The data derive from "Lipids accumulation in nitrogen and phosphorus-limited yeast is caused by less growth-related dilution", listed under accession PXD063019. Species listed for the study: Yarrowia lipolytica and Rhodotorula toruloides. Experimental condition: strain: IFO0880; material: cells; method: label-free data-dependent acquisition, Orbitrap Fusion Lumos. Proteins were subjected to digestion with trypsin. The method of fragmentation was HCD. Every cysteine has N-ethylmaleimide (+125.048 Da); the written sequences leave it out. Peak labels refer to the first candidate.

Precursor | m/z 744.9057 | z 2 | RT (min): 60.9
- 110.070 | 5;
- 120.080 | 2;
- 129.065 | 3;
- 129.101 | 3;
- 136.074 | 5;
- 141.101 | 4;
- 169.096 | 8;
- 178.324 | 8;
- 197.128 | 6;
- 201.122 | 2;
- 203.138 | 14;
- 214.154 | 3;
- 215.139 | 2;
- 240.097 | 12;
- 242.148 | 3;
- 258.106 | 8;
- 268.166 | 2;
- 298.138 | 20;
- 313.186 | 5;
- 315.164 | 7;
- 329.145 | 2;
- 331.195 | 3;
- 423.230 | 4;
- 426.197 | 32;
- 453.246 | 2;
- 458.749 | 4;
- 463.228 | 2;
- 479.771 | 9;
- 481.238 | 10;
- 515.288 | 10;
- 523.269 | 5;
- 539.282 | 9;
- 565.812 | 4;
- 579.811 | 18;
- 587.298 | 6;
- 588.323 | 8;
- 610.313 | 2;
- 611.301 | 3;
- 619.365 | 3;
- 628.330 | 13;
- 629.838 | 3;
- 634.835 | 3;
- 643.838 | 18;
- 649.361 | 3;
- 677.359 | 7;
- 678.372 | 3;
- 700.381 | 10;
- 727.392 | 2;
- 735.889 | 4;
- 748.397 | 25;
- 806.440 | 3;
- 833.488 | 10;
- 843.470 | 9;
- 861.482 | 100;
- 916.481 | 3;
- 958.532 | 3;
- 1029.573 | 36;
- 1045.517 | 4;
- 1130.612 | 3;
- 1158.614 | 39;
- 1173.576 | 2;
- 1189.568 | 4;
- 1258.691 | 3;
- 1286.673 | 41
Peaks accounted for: 861.48 b8, 1286.67 b12, 1158.61 b11, 1029.57 b10, 426.20 internal PAEQ, 748.40 b7, 298.14 internal PAE, 579.81 b11^2+, 643.84 b12^2+, 203.14 y2, 628.33 y6, 240.10 internal EQ-18, 515.29 b10^2+, 700.38 b13^2+, 833.49 a8, 481.24 b4, 479.77 b9^2+, 539.28 internal PAEQL, 843.47 b8-18, 169.10 internal PA, 258.11 internal EQ, 677.36 b6, 197.13 internal PV, 313.19 y3-18, 110.07 imm(H), 141.10 internal PA-28, 649.36 a6, 634.84 b12-18^2+, 958.53 b9, 242.15 internal QL, 331.20 y3, 214.15 internal QL-28, 611.30 y6-17, 1130.61 a11, 268.17 internal PVA, 453.25 a4, 215.14 a2, 329.15 internal AEQ, 610.31 y6-18, 463.23 b4-18
Best candidate: IETHPVALPAEQLA
Chance of being right: 0.98
Theoretical neutral mass: 1487.7984 Da
Share of listed intensity explained: 85%
Protein's organism: Rhodotorula toruloides
Neutral mass: 1487.797 Da
Residues the ladder does not order: I1-H4, P5-V6